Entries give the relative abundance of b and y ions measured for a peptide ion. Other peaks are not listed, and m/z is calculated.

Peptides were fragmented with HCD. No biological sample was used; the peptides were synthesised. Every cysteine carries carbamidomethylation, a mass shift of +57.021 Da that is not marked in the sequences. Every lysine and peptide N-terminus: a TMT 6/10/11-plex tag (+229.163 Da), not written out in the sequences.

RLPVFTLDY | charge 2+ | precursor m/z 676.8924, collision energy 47
182.08 559 y1
297.11 260 y2
348.24 320 b4 2+
386.27 999 b1
421.78 380 b5 2+
472.30 140 b6 2+
499.36 170 b2
586.36 50 b8 2+
596.41 160 b3
695.48 509 b4
842.54 220 b5
943.59 110 b6

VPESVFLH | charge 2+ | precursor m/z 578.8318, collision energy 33
156.08 999 y1
269.16 230 y2
329.24 290 b1
416.23 90 y3
555.33 50 b3
602.33 10 y5
642.37 140 b4
741.43 370 b5
828.43 60 y7
888.50 420 b6
1001.59 300 b7

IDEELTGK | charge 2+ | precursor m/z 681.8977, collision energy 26
343.25 559 b1
376.28 160 y1
433.30 390 y2
458.28 999 b2
534.34 440 y3
587.32 360 b3
647.43 440 y4
716.37 490 b4
776.47 320 y5
829.45 310 b5
905.51 729 y6
930.50 200 b6
987.52 60 b7
1020.54 549 y7